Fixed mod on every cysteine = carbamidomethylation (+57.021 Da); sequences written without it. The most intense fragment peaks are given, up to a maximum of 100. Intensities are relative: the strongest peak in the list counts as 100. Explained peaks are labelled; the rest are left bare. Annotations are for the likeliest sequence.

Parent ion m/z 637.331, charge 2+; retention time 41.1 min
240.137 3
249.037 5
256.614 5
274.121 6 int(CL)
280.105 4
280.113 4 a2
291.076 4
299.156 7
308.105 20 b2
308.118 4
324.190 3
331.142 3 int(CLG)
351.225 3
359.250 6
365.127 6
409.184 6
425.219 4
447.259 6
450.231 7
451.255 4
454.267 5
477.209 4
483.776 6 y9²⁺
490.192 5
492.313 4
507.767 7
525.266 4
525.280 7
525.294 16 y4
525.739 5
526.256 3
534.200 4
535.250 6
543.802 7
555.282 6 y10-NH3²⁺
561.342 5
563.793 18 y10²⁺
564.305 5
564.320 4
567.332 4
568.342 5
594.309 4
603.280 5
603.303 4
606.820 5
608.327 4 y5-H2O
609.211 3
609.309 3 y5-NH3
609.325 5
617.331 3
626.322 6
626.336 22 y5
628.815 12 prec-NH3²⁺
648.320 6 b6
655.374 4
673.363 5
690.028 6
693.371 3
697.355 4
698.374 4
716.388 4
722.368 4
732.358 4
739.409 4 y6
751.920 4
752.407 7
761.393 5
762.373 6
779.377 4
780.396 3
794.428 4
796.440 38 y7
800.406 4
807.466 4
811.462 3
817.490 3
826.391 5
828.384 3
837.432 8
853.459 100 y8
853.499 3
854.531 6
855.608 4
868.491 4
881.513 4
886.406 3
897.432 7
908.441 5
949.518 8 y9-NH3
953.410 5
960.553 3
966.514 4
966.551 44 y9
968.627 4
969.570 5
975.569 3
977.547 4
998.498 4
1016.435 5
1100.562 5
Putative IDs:
1. FCLGGLTNVHR (secure, 99%)
Chemical formula: C55H88N18O15S | Monoisotopic mass: 1272.6397 Da | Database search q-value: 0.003 | Neutral mass: 1272.647 Da | Residues whose order the peaks leave open: N8-R11

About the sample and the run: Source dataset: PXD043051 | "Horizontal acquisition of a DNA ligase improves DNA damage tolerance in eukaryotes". Organism(s): Adineta vaga. Protease: trypsin. Measurements were performed with timsTOF Pro as the instrument.